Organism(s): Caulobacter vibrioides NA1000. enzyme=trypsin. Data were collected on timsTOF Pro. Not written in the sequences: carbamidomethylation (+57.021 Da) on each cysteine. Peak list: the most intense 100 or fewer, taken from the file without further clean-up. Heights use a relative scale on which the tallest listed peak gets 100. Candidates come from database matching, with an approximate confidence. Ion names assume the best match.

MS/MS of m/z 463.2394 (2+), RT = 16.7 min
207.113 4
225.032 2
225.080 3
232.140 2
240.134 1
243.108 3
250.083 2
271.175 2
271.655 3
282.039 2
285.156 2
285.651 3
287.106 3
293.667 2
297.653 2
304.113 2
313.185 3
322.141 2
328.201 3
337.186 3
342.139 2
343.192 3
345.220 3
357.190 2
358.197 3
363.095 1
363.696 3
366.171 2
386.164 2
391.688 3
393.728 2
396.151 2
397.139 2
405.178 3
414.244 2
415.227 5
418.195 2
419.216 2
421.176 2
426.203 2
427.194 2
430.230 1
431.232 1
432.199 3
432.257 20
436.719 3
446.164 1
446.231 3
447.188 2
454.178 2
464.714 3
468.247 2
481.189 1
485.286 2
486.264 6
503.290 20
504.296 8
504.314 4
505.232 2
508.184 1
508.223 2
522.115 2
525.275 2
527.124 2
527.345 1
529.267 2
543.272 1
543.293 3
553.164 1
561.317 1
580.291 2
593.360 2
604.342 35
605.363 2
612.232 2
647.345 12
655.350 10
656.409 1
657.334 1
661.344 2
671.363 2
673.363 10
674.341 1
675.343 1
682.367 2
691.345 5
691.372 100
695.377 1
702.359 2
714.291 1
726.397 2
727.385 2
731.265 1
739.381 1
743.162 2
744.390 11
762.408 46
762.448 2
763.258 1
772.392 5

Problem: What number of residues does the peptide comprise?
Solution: It has 9 residues.

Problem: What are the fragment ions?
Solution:
mz,ion
345.220,y3 +GLR
432.257,y4 +S
503.290,y5 +A
604.342,y6 +T
691.372,y7 +S
762.408,y8 +A
322.141,b3 +YAS
271.175,y2-NH3
328.201,y3-NH3
414.244,y4-H2O
415.227,y4-NH3
485.286,y5-H2O
486.264,y5-NH3
293.667,y6-H2O++
673.363,y7-H2O
674.341,y7-NH3
337.186,y7-H2O++
744.390,y8-H2O
405.178,b4-H2O
207.113,a2
504.296,y5 13C

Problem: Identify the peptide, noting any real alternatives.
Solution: YASTASGLR
Probability: 0.99
Also possible: none

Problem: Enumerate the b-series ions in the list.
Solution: b3.

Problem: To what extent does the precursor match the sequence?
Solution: Computed m/z 463.2405, giving -2.4 ppm error.

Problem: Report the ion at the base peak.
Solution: The signal at m/z 691.372 is annotated y7: the last 7 residues (STASGLR), charge 1+.

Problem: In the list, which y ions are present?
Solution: y3, y4, y5, y6, y7 and y8.